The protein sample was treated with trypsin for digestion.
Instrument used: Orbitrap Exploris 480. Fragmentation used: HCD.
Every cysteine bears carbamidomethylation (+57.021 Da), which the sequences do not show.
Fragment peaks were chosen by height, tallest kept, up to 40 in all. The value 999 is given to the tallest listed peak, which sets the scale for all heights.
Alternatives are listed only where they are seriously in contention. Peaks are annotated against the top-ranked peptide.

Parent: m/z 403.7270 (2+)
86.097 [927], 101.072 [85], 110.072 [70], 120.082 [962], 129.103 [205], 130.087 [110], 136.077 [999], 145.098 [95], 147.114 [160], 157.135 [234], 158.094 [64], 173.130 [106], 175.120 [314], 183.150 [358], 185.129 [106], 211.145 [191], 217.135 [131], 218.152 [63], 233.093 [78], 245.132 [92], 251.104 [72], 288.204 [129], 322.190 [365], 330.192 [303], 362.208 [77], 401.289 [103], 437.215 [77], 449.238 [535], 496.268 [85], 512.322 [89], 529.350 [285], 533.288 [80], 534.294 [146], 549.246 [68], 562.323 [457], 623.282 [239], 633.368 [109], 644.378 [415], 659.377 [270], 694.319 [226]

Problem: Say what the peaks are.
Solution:
147.114 → y1
218.152 → y2
362.208 → y4
449.238 → y5
562.323 → y6
659.377 → y7
330.192 → y7^2
245.132 → b2
129.103 → y1-H2O
130.087 → y1-NH3
217.135 → a2
183.150 → int PL-CO
211.145 → int PL
86.097 → Imm-L/I
120.082 → Imm-F

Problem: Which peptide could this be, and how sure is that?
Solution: FPLSGSAK
Match confidence: 99%
Close rivals: nothing close

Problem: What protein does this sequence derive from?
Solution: Apolipophorins (A0A8R2AHC4), residues 979 to 986; number of other genes with the same peptide: 2.

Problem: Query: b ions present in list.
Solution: b2.

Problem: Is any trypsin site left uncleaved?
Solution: The peptide contains none.